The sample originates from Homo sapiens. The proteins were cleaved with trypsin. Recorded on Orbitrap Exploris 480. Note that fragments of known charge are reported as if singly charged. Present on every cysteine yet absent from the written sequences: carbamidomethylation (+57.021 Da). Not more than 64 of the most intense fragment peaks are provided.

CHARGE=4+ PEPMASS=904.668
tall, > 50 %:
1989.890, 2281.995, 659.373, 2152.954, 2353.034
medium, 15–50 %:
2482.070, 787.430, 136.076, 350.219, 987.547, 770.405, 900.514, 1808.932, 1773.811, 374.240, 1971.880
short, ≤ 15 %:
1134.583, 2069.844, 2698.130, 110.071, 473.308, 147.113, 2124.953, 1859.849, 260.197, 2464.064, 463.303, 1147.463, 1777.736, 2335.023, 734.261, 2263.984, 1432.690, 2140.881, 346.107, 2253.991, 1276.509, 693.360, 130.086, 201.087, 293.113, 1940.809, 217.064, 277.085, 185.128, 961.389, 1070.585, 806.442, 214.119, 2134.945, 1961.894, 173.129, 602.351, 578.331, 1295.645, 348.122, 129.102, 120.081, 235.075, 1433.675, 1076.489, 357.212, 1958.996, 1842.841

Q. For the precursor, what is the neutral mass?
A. The expression (m/z − 1.00728) × 4 evaluates to 3614.643 Da.

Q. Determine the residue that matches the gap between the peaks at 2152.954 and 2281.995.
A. That is a gap of 129.041, so it matches glutamate (E) (residue mass 129.043).

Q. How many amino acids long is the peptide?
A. Residue count: 31.

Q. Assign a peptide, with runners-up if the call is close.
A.
- VLHLN(deam)DICTIDHPEDSEYEAEM(ox)SLQGEVNIK, 0.99

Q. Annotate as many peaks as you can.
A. 147.113 -> y1, 260.197 -> y2, 374.240 -> y3, 473.308 -> y4, 602.351 -> y5, 659.373 -> y6, 787.430 -> y7, 900.514 -> y8, 987.547 -> y9, 1134.583 -> y10, 1842.841 -> y16, 350.219 -> b3, 463.303 -> b4, 578.331 -> b5, 693.360 -> b6, 806.442 -> b7, 1432.690 -> b12, 1773.811 -> b15, 1989.890 -> b17, 2152.954 -> b18, 2281.995 -> b19, 2353.034 -> b20, 2482.070 -> b21, 129.102 -> y1-H2O, 130.086 -> y1-NH3, 357.212 -> y3-NH3, 770.405 -> y7-NH3, 1070.585 -> y10-CH4SO, 1971.880 -> b17-H2O, 2134.945 -> b18-H2O, 2263.984 -> b19-H2O, 2335.023 -> b20-H2O, 2464.064 -> b21-H2O, 2698.130 -> b23-H2O, 1961.894 -> a17, 2124.953 -> a18, 2253.991 -> a19, 201.087 -> internal EA, 214.119 -> internal VN, 217.064 -> internal M(ox)S-H2O, 235.075 -> internal M(ox)S, 277.085 -> internal EM(ox), 293.113 -> internal EY, 348.122 -> internal AEM(ox), 110.071 -> imm(H), 136.076 -> imm(Y)

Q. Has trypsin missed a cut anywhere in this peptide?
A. None were missed.

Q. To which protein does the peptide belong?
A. Ubiquitin carboxyl-terminal hydrolase 16 (USP16, Q9Y5T5), residues 464 to 494.

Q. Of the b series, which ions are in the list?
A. b3, b4, b5, b6, b7, b12, b15, b17, b18, b19, b20 and b21.